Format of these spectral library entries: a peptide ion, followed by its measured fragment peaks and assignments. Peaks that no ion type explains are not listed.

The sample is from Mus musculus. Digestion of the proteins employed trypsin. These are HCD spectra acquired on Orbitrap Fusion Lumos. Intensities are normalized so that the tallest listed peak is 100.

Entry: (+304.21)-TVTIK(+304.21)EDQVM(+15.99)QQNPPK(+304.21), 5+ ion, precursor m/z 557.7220
mz 101.071 intensity 9 = imm Q
mz 102.055 intensity 5 = imm E
mz 244.093 intensity 5 = int DQ
mz 274.690 intensity 25 = y2++
mz 276.102 intensity 16 = int M(+15.99)Q
mz 305.215 intensity 46 = tag ion
mz 323.216 intensity 45 = y3++
mz 340.161 intensity 6 = int QNP
mz 375.173 intensity 6 = int QVM(+15.99)
mz 404.161 intensity 9 = int M(+15.99)QQ
mz 406.262 intensity 24 = b1
mz 451.320 intensity 65 = y1
mz 505.331 intensity 34 = b2
mz 518.201 intensity 5 = int M(+15.99)QQN
mz 548.374 intensity 100 = y2
mz 562.353 intensity 14 = int K(+304.21)E
mz 576.387 intensity 44 = b5++
mz 588.368 intensity 35 = b3-H2O
mz 606.379 intensity 61 = b3
mz 640.909 intensity 15 = b6++
mz 645.427 intensity 91 = y3
mz 677.381 intensity 12 = int K(+304.21)ED
mz 689.421 intensity 5 = b7-H2O++
mz 698.420 intensity 32 = b7++
mz 719.464 intensity 6 = b4
mz 759.473 intensity 12 = y4
mz 762.450 intensity 35 = b8++
mz 790.464 intensity 7 = int IK(+304.21)ED
mz 805.441 intensity 7 = int K(+304.21)EDQ
mz 811.991 intensity 10 = b9++
mz 885.511 intensity 6 = b10++
Reliability: high

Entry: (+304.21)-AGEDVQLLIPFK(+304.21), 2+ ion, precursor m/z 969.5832
mz 227.175 intensity 1 = int LL
mz 228.134 intensity 1 = int VQ
mz 302.098 intensity 1 = int GED
mz 305.215 intensity 9 = tag ion
mz 343.162 intensity 1 = int DVQ
mz 348.257 intensity 4 = a1
mz 355.234 intensity 2 = int QLL
mz 376.252 intensity 13 = b1
mz 433.272 intensity 3 = b2
mz 451.320 intensity 25 = y1
mz 454.302 intensity 1 = int VQLL
mz 456.246 intensity 2 = int DVQL
mz 534.322 intensity 2 = a3
mz 562.316 intensity 8 = b3
mz 598.390 intensity 6 = y2
mz 677.343 intensity 46 = b4
mz 695.442 intensity 100 = y3
mz 748.414 intensity 3 = a5
mz 776.411 intensity 23 = b5
mz 808.526 intensity 13 = y4
mz 876.474 intensity 6 = a6
mz 886.457 intensity 1 = b6-H2O
mz 904.470 intensity 52 = b6
mz 921.608 intensity 3 = y5
mz 989.559 intensity 5 = a7
mz 999.546 intensity 1 = b7-H2O
mz 1000.526 intensity 1 = b7-NH3
mz 1017.555 intensity 51 = b7
mz 1034.694 intensity 2 = y6
mz 1102.649 intensity 6 = a8
mz 1113.611 intensity 2 = b8-NH3
mz 1130.638 intensity 43 = b8
mz 1162.749 intensity 1 = y7
mz 1215.726 intensity 2 = a9
mz 1243.721 intensity 17 = b9
Reliability: high

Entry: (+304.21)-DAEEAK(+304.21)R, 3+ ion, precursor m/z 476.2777
mz 102.055 intensity 17 = imm E
mz 158.092 intensity 10 = y1-NH3
mz 175.119 intensity 74 = y1
mz 305.215 intensity 25 = tag ion
mz 339.733 intensity 33 = y3++
mz 404.254 intensity 38 = y4++
mz 420.242 intensity 57 = b1
mz 491.279 intensity 32 = b2
mz 504.295 intensity 100 = y6++
mz 590.397 intensity 14 = y2-NH3
mz 592.326 intensity 10 = a3
mz 620.322 intensity 49 = b3
mz 661.433 intensity 10 = y3-NH3
mz 749.365 intensity 34 = b4
mz 790.478 intensity 7 = y4-NH3
mz 820.401 intensity 11 = b5
Reliability: high